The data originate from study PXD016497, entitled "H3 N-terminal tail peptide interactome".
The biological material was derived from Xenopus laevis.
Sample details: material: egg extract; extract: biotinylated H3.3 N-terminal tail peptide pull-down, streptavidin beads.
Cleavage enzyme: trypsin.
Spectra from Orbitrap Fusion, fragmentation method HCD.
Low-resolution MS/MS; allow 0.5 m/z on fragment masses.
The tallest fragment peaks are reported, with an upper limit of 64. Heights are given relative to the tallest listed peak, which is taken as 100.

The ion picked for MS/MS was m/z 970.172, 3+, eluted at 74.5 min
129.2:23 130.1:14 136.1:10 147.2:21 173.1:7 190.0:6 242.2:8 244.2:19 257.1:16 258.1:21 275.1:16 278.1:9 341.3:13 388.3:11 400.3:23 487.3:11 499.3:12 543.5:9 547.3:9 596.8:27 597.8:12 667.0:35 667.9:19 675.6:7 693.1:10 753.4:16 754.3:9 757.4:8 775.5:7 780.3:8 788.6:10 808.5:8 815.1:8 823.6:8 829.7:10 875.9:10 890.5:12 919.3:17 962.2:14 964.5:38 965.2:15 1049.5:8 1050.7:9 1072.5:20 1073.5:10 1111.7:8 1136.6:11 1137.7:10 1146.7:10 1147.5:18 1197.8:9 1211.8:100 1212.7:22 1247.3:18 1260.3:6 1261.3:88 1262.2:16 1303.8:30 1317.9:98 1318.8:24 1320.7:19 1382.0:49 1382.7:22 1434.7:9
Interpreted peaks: Y immonium = 136.1, y1 = 147.2, y4^2 = 244.2, y2-18 = 257.1, y2-17 = 258.1, y2 = 275.1, y3 = 388.3, y4 = 487.3, y9^2 = 543.5, y12^2 = 693.1, y13^2 = 757.4, y16^2 = 919.3, precursor-18^3 = 964.5, b10 = 1072.5, b10 iso1 = 1073.5, b20^2 = 1111.7, b21^2 = 1147.5, b22^2 = 1211.8, b23^2 = 1261.3, b24^2 = 1317.9, b25^2 = 1382.0
Candidates:
  LAYGPGREEVPPEEIADRELAEVLQK | 90%
PTMs: none
Explained intensity: 51%
Bonds covered: 10 of 25
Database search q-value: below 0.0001
Order taken from the database: L1-V10, P11-E13, I15-D17, R18-L20